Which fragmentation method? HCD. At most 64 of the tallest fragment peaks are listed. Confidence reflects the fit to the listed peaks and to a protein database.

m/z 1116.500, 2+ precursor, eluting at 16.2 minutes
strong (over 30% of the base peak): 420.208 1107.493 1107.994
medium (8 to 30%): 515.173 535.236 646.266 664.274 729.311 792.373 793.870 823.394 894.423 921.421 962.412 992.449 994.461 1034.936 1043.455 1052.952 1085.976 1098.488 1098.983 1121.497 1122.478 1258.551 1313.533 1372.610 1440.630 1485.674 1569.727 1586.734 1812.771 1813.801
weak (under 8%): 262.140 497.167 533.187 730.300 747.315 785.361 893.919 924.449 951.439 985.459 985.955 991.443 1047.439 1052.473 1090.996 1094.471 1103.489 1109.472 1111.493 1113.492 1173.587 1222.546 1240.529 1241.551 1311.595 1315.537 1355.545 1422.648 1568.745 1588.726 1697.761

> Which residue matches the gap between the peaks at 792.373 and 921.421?
For a gap of 129.048, the match is glutamate (E), with residue mass 129.043.

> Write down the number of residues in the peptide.
Its length is 20 residues.

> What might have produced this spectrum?
EDSNSLTLNHEAEKEDSADK
Certainty: 0.99
Could also be: none in contention

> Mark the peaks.
y2 at 262.140 | y4 at 420.208 | b5-H2O at 515.173 | b5 at 533.187 | y5 at 535.236 | b6 at 646.266 | y6 at 664.274 | b7-H2O at 729.311 | b7-NH3 at 730.300 | b7 at 747.315 | y14-NH3++ at 785.361 | y7 at 792.373 | y14++ at 793.870 | y16++ at 893.919 | y16++ iso1 at 894.423 | y8 at 921.421 | y18-H2O++ at 985.459 | y18-NH3++ at 985.955 | y9 at 992.449 | y18++ at 994.461 | b19-NH3++ at 1034.936 | b19++ at 1043.455 | b10-NH3 at 1094.471 | y10-H2O at 1103.489 | precursor-H2O++ at 1107.493 | precursor-NH3++ at 1107.994 | b10 at 1111.493 | y10 at 1121.497 | b11-H2O at 1222.546 | b11 at 1240.529 | y11-NH3 at 1241.551 | y11 at 1258.551 | b12 at 1311.595 | y12-NH3 at 1355.545 | y12 at 1372.610 | b13 at 1440.630 | y13 at 1485.674 | b14 at 1568.745 | y14-NH3 at 1569.727 | y14 at 1586.734 | b15 at 1697.761 | b16 at 1812.771

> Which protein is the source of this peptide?
Rab9 effector protein with kelch motifs (RABEPK, Q7Z6M1), residues 312 to 331.

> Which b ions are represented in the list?
b5, b6, b7, b10, b11, b12, b13, b14, b15, b16 and b19.

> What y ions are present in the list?
y2, y4, y5, y6, y7, y8, y9, y10, y11, y12, y13, y14, y16 and y18.